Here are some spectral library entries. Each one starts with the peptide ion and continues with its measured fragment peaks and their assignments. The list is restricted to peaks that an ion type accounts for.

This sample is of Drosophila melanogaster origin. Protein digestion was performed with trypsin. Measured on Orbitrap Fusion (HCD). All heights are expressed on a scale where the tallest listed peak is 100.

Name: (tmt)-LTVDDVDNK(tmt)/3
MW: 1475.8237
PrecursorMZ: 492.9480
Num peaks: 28
173.129 1 int(TV-CO)
187.108 6 int(VD-CO)
201.123 1 int(TV)
203.066 2 int(DD-CO)
215.103 4 int(VD)
230.170 41 tag ion
231.061 5 int(DD)
315.259 7 a(1)
330.129 2 int(VDD)
343.254 16 b(1)
376.276 39 y(1)
416.307 2 a(2)
426.291 6 b(2)-H2O
444.302 32 b(2)
473.292 9 y(2)-NH3
490.319 39 y(2)
515.376 5 a(3)
525.360 3 b(3)-H2O
543.371 18 b(3)
587.336 5 y(3)-H2O
588.319 10 y(3)-NH3
605.346 47 y(3)
658.398 31 b(4)
704.414 2 y(4)
755.414 4 b(5)-H2O
773.425 100 b(5)
872.494 2 b(6)
987.521 2 b(7)
Confidence: 99%

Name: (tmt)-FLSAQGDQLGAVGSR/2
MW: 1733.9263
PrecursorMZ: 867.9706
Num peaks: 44
158.092 8 y(1)-NH3
175.119 20 y(1)
230.170 100 tag ion
242.149 4 int(QL)
245.124 5 y(2)-NH3
301.113 7 int(QGD)
302.145 12 y(3)-NH3
319.172 11 y(3)
349.243 38 a(1)
377.238 76 b(1)
401.213 7 y(4)-NH3
418.240 9 y(4)
462.327 15 a(2)
489.277 6 y(5)
490.321 42 b(2)
529.271 3 y(6)-NH3
546.298 15 y(6)
549.358 7 a(3)
559.342 5 b(3)-H2O
577.353 36 b(3)
620.396 6 a(4)
630.380 6 b(4)-H2O
648.390 24 b(4)
659.382 9 y(7)
748.454 5 a(5)
769.430 10 y(8)-H2O
770.412 11 y(8)-NH3
776.449 25 b(5)
787.440 97 y(8)
833.470 7 b(6)
858.963 12 p-H2O^2
902.467 6 y(9)
948.497 49 b(7)
959.488 21 y(10)
1048.559 5 a(8)
1070.521 6 y(11)-NH3
1076.555 24 b(8)
1087.546 15 y(11)
1158.583 21 y(12)
1189.638 7 b(9)
1227.605 4 y(13)-H2O
1245.615 47 y(13)
1317.697 8 b(11)
1358.698 36 y(14)
Confidence: 99%

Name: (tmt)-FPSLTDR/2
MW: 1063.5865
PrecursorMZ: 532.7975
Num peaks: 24
158.092 10 y(1)-NH3
175.119 82 y(1)
185.092 5 int(PS)
217.082 4 int(TD)
230.170 100 tag ion
273.119 9 y(2)-NH3
280.165 4 int(PSL-H2O)
298.175 4 int(PSL)
349.243 33 a(1)
374.166 7 y(3)-NH3
377.238 50 b(1)
399.223 4 int(PSLT)
514.249 7 int(PSLTD)
523.794 7 p-H2O^2
543.312 6 b(3)-H2O
561.322 25 b(3)
591.309 5 y(5)
646.412 11 a(4)
670.351 5 y(6)-H2O
671.333 9 y(6)-NH3
674.406 20 b(4)
688.361 69 y(6)
775.454 8 b(5)
890.483 25 b(6)
Confidence: 99%

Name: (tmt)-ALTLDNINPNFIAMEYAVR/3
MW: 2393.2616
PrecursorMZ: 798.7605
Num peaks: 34
120.081 15 Imm-F
175.119 23 y(1)
184.108 9 int(NP-CO)
212.103 47 int(NP)
230.077 8 int(DN)
230.170 34 tag ion
235.107 6 int(YA)
301.206 19 b(1)
345.223 6 y(3)
359.170 27 int(PNF)
414.290 24 b(2)
497.327 14 b(3)-H2O
508.286 22 y(4)
515.338 49 b(3)
600.427 6 a(4)
610.411 6 b(4)-H2O
628.422 23 b(4)
637.328 11 y(5)
743.448 99 b(5)
768.369 20 y(6)
829.496 13 a(6)
839.407 60 y(7)
839.477 11 b(6)-H2O
857.491 100 b(6)
952.490 28 y(8)
970.575 17 b(7)
1084.617 19 b(8)
1099.557 24 y(9)
1213.601 10 y(10)
1214.603 13 y(10) iso1
1293.625 6 y(11)-NH3
1310.653 40 y(11)
1311.656 41 y(11) iso1
1424.699 10 y(12)
Confidence: 99%

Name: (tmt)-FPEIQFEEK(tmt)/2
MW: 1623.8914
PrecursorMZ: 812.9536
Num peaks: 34
120.081 2 Imm-F
199.107 3 int(PE-CO)
227.102 11 int(PE)
230.170 100 tag ion
242.149 2 int(IQ)
340.186 5 int(PEI)
349.243 30 a(1)
376.275 25 y(1)
377.237 41 b(1)
468.244 5 int(PEIQ)
474.289 2 b(2)
487.306 2 y(2)-H2O
505.317 15 y(2)
575.337 5 a(3)
603.332 16 b(3)
615.312 2 int(PEIQF)
616.349 1 y(3)-H2O
634.359 12 y(3)
688.422 4 a(4)
716.415 8 b(4)
744.355 3 int(PEIQFE)
781.427 21 y(4)
816.480 2 a(5)
844.474 8 b(5)
891.474 4 y(5)-H2O
892.458 4 y(5)-NH3
909.486 12 y(5)
963.549 2 a(6)
991.544 3 b(6)
1022.569 10 y(6)
1120.586 4 b(7)
1151.610 3 y(7)
1230.655 2 y(8)-H2O
1248.664 34 y(8)
Confidence: 99%